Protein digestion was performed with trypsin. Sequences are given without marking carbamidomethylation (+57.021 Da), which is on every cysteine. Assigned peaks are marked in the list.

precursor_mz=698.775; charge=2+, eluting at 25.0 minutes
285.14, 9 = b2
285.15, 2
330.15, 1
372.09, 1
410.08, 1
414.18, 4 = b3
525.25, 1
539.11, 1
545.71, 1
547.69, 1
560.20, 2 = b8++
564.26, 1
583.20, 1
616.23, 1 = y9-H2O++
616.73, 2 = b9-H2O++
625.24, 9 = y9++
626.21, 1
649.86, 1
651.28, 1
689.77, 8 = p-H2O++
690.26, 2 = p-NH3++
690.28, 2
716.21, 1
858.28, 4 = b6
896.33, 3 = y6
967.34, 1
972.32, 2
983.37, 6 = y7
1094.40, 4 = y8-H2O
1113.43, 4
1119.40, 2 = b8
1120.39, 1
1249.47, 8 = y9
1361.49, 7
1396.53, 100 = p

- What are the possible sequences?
  FHESY[Phospho]NFNMK, probability 98%

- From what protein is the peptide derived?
  Histone acetyltransferase KAT7 (KAT7, O95251), residues 175 to 184.

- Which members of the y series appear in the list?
  y6, y7 and y9.